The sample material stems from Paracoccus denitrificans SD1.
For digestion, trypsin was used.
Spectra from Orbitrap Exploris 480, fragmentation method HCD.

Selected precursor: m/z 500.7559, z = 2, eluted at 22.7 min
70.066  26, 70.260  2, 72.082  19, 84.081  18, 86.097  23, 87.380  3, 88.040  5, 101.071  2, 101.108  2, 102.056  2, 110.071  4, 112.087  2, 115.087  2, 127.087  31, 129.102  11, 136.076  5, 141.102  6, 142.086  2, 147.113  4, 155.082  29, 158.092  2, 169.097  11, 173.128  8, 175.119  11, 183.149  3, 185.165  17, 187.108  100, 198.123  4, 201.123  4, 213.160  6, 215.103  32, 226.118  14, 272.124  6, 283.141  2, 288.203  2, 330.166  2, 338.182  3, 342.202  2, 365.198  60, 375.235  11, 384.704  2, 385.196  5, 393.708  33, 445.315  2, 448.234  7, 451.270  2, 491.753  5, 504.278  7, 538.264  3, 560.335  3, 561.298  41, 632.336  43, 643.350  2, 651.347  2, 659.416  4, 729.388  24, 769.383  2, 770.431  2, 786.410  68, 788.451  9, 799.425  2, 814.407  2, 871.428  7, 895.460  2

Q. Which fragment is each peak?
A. y1+ (175.12); y2+ (288.20); y3+ (375.24); y4+ (504.28); y5+ (561.30); y6+ (632.34); y7+ (729.39); y7++ (365.20); y8+ (786.41); y8++ (393.71); b2+ (215.10); b3+ (272.12); y1-NH3+ (158.09); y8-NH3+ (769.38); y8-H2O++ (384.70); y8-NH3++ (385.20); a1+ (88.04); a2+ (187.11); precursor-H2O++ (491.75); int. GP-CO (127.09); int. PA-CO (141.10); int. GP (155.08); int. PA (169.10); int. SL-CO (173.13); int. SL (201.12); int. GPA (226.12); int. GPAG (283.14); int. ESL (330.17); imm(P) (70.07); imm(V) (72.08); imm(L/I) (86.10); imm(E) (102.06); imm(R-NH3) (112.09)

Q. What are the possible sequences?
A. DVGPAGESLR 99%

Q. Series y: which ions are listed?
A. y1, y2, y3, y4, y5, y6, y7 and y8.

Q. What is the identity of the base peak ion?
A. You are looking at a2+ at m/z 187.108, which corresponds to the first 2 residues (DV), charge 1+, minus CO.